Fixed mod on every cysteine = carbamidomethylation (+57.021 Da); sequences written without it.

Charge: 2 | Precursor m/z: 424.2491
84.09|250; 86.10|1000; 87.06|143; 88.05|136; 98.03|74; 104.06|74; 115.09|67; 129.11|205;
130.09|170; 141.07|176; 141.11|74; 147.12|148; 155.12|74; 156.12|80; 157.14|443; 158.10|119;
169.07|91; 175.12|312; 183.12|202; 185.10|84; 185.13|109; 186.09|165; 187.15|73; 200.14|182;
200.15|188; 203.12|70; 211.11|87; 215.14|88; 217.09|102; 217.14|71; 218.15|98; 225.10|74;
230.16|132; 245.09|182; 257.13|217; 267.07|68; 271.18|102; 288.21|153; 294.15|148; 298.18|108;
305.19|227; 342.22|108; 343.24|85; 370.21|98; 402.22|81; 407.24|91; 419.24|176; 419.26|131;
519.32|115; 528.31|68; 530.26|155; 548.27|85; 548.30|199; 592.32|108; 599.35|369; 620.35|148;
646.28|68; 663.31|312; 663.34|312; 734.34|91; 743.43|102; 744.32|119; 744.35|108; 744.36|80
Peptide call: NLTTISAK
Posterior probability: 90%
Modified residues: none
Molecular formula: C36H66N10O13
Error: +3.0 ppm
Matched intensity: 9%
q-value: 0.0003
Protein's organism: Helicobacter pylori
Precursor neutral mass: 846.484 Da
Order not shown by the fragments: N1-L2, T4-I5, A7-K8
Interpreted peaks:
84.09|250 ?; 86.10|1000 ?; 87.06|143 ?; 88.05|136 ?; 98.03|74 ?; 104.06|74 ?; 115.09|67 ?; 129.11|205 ?;
130.09|170 ?; 141.07|176 ?; 141.11|74 ?; 147.12|148 ?; 155.12|74 ?; 156.12|80 ?; 157.14|443 ?; 158.10|119 ?;
169.07|91 ?; 175.12|312 ?; 183.12|202 ?; 185.10|84 ?; 185.13|109 ?; 186.09|165 ?; 187.15|73 ?; 200.14|182 a2;
200.15|188 ?; 203.12|70 ?; 211.11|87 b2-NH3; 215.14|88 ?; 217.09|102 ?; 217.14|71 ?; 218.15|98 y2; 225.10|74 ?;
230.16|132 ?; 245.09|182 ?; 257.13|217 ?; 267.07|68 ?; 271.18|102 ?; 288.21|153 ?; 294.15|148 ?; 298.18|108 ?;
305.19|227 y3; 342.22|108 ?; 343.24|85 ?; 370.21|98 ?; 402.22|81 ?; 407.24|91 ?; 419.24|176 ?; 419.26|131 ?;
519.32|115 y5; 528.31|68 ?; 530.26|155 ?; 548.27|85 ?; 548.30|199 ?; 592.32|108 ?; 599.35|369 ?; 620.35|148 y6;
646.28|68 ?; 663.31|312 ?; 663.34|312 ?; 734.34|91 ?; 743.43|102 ?; 744.32|119 ?; 744.35|108 ?; 744.36|80 ?

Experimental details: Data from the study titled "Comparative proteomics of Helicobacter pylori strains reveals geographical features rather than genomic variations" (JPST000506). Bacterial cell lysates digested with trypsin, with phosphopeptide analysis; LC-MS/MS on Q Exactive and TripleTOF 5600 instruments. Recorded for this sample: organism: Helicobacter pylori. Protease for the digest: trypsin.